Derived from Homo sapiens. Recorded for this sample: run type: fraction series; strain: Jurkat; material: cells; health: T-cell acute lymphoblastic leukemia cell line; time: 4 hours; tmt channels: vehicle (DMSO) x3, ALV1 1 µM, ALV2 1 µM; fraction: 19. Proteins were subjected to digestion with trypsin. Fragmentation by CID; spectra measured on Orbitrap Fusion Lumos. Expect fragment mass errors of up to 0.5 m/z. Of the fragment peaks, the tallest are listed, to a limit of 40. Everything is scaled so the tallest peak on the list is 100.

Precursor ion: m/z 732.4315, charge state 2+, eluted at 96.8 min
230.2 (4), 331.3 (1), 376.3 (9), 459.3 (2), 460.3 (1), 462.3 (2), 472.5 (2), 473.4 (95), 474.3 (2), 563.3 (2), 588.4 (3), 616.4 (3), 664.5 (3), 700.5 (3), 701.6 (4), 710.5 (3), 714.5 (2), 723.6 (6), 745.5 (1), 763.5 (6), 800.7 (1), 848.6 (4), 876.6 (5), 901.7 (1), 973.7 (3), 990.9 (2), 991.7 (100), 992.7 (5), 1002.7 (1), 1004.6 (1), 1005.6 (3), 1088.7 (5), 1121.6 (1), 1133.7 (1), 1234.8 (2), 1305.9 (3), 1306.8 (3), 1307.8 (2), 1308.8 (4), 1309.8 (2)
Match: [+229.1629]-TMTTVLDPK[+229.1629], almost certain, 99%
Mods: a TMT 6/10/11-plex tag on the N-terminus and a TMT 6/10/11-plex tag on K9
Monoisotopic mass: 1462.8471 Da
Error: +0.9 ppm
Matched intensity: 83%
Bond coverage: 7 of 8
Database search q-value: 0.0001
Protein match: FH1/FH2 domain-containing protein 1 (FHOD1, Q9Y613)
Protein positions: 690-698
Observed mass: 1462.848 Da
Peak identities: {"331.3": "b(1)", "376.3": "y(1)", "473.4": "y(2)", "474.3": "y(2) 13C", "563.3": "b(3)", "588.4": "y(3)", "664.5": "b(4)", "701.6": "y(4)", "723.6": "prec-H2O^2+", "745.5": "b(5)-H2O", "763.5": "b(5)", "848.6": "a(6)", "876.6": "b(6)", "973.7": "b(7)-H2O", "991.7": "b(7)", "992.7": "b(7) 13C", "1088.7": "b(8)"}